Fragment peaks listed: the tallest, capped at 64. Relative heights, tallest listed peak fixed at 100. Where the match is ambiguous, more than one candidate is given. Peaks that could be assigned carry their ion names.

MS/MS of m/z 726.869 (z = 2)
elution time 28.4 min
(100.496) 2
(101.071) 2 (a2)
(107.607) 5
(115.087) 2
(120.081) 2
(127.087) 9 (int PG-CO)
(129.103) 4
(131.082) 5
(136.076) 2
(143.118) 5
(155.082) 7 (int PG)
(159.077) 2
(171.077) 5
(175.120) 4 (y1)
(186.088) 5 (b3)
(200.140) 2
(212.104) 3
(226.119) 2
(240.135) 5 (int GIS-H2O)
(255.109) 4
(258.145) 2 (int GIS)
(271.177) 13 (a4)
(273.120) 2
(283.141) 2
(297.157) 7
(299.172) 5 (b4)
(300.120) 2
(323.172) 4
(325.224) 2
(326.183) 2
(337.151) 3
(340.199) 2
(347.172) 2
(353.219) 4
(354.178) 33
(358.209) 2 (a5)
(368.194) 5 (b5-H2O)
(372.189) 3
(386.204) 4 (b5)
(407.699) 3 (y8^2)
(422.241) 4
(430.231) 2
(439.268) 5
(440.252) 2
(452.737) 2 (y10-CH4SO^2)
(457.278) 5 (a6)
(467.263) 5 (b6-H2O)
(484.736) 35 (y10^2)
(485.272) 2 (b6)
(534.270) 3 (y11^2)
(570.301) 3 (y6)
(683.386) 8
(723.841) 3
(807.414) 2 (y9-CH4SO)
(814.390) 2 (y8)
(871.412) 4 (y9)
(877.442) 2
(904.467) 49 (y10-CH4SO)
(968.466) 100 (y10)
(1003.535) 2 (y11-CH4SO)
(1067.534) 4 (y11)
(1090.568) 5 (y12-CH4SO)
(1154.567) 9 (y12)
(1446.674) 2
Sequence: AGGISVPGPM(+15.99)GPSGPR (85%); alternatively AGGISVPGP(+15.99)MGPSGPR (15%)
Too few site-determining ions to place the modification firmly.
Modified residues: oxidation on M10 | Elemental formula: C61H101N19O20S | Calculated mass: 1451.7191 Da | Bond coverage: 8 of 15 | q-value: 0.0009 | Observed mass: 1451.723 Da | Peptide ends: one end was not made by the enzyme

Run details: Recorded for this sample: organism: Panthera tigris; material: bone; setting: modern museum specimen; extract: ammonium bicarbonate extraction, trypsin digestion. The proteins were cleaved with trypsin. The instrument was Orbitrap Exploris 480, and the fragmentation method was HCD.